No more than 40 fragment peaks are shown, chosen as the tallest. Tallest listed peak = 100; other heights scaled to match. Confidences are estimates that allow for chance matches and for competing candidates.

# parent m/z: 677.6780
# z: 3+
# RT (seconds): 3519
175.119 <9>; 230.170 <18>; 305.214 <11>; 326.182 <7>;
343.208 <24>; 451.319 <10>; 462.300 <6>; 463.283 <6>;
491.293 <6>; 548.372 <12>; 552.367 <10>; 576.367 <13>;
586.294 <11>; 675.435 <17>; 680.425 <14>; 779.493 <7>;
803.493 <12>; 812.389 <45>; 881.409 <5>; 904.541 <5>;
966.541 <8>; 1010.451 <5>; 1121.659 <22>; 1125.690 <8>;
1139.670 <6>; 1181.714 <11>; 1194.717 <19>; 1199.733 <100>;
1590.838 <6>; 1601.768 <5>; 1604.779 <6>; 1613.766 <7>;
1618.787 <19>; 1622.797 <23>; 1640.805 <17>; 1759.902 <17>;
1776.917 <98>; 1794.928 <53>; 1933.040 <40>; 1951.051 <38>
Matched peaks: y1 +R at 175.119 | y3 +PA at 343.208 | y5 +NE at 586.294 | y7 +PE at 812.389 | b1 +(+304.21)-W at 491.293 | b2++ +K(+304.21) at 462.300 | y3-NH3 at 326.182 | y8-H3PO4 at 881.409 | y9-H3PO4 at 1010.451 | b4-H3PO4 at 1121.659 | b8-H3PO4 at 1590.838 | intact tag at 305.214
ID: (+304.21)-WK(+304.21)ES(+79.97)PENEPAR
Match probability: 0.99
Not ruled out: none in contention
Modified residues: a TMTpro tag on the N-terminus, a TMTpro tag on K2 and phosphorylation on S4 | Molecular formula: C74[13C]14H138N19[15N]4O29P | Share of listed intensity explained: 21% | Backbone bonds with an ion: 6 of 10 | Order not fixed by the main ion series: E3-S4, P5-E6, N7-E8, P9-A10
Likely also present: (+304.21)-GTLVQTK(+304.21) (2+, m/z 677.93): y1 at 451.319 | b2 at 463.283 | y2 at 552.367 | b3 at 576.367 | b4 at 675.435 | y3 at 680.425 | y4 at 779.493 | b5 at 803.493 | b6 at 904.541

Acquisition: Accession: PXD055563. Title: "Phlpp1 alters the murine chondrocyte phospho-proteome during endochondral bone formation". Sample species: Mus musculus. Conditions of this sample: material: chondrocytes; extract: phosphopeptide enriched (Fe-NTA); fraction: 01. Digestion was done with trypsin. Note that the instrument was Orbitrap Fusion Lumos.